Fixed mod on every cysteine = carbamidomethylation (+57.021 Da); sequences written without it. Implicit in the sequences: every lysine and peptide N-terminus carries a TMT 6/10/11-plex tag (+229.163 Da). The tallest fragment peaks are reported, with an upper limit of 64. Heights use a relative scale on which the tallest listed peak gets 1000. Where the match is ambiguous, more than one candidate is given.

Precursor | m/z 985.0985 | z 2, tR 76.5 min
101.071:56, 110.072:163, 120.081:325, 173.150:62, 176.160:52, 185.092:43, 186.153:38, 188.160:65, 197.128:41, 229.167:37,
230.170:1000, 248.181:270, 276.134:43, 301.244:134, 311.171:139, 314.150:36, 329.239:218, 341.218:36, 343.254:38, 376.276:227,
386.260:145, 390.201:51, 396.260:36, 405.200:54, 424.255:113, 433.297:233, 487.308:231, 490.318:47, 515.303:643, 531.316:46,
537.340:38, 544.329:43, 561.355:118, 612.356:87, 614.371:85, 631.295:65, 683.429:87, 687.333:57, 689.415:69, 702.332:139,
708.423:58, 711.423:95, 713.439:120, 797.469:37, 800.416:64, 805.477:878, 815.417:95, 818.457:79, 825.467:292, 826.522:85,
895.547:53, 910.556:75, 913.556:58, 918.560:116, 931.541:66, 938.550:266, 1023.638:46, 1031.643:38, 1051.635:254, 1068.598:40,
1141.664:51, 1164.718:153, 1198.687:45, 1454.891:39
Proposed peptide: VGEPVNLLIPFQGK, probability 99%
Modifications: only the fixed ones
Theoretical neutral mass: 1968.1814 Da
Matched intensity: 74%
Bonds covered: 13 of 13
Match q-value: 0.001
Taxon: Mus musculus
Observed mass: 1968.182 Da
Interpreted peaks:
| m/z | ion |
|---|---|
| 230.170 | cleaved tag |
| 805.477 | y5 |
| 515.303 | b3 |
| 120.081 | F immonium |
| 825.467 | b6 |
| 938.550 | b7 |
| 1051.635 | b8 |
| 433.297 | y2 |
| 487.308 | a3 |
| 376.276 | y1 |
| 329.239 | b1 |
| 1164.718 | b9 |
| 386.260 | b2 |
| 311.171 | internal-PVN |
| 301.244 | a1 |
| 561.355 | y3 |
| 918.560 | y6 |
| 424.255 | internal-PVNL |
| 711.423 | b5 |
| 683.429 | a5 |
| 612.356 | b4 |
| 910.556 | a7 |
| 708.423 | y4 |
| 101.071 | Q immonium |
| 1023.638 | a8 |
| 544.329 | y3-NH3 |
| 276.134 | internal-FQ |
| 197.128 | internal-PV |
| 1454.891 | y11 |
| 1031.643 | y7 |
| 537.340 | internal-PVNLL |
| 797.469 | a6 |
| 341.218 | internal-NLL |

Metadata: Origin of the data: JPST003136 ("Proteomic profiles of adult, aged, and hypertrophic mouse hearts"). Source species: Mus musculus. Cleaved with trypsin. The instrument was Q Exactive, and the fragmentation method was HCD.